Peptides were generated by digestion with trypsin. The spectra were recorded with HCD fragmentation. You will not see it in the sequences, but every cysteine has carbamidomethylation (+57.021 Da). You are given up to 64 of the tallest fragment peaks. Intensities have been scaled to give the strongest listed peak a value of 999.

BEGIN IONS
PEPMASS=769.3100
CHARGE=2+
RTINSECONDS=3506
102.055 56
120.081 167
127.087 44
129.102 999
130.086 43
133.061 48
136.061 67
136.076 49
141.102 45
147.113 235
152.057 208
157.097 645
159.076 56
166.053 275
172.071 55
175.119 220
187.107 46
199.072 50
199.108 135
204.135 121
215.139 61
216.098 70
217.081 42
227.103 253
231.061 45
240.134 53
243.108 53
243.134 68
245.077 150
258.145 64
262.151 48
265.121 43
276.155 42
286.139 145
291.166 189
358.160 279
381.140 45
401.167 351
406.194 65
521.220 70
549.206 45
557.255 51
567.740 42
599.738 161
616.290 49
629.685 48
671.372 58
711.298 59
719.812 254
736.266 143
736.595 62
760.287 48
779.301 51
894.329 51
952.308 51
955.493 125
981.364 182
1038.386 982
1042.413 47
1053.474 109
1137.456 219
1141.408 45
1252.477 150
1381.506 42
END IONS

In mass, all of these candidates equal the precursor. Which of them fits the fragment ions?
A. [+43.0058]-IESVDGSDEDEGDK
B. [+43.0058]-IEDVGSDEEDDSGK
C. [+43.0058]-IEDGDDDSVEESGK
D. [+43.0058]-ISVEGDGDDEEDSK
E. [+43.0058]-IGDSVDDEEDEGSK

It's B: [+43.0058]-IEDVGSDEEDDSGK.

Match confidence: 99%
Assignments: {"147.113": "y1", "204.135": "y2", "291.166": "y3", "406.194": "y4", "521.220": "y5", "779.301": "y7", "894.329": "y8", "981.364": "y9", "1038.386": "y10", "1137.456": "y11", "1252.477": "y12", "157.097": "b1", "286.139": "b2", "401.167": "b3", "557.255": "b5", "130.086": "y1-NH3", "187.107": "y2-NH3", "129.102": "a1", "258.145": "a2", "217.081": "ED-CO internal", "231.061": "DD internal", "245.077": "ED internal", "102.055": "immonium E"}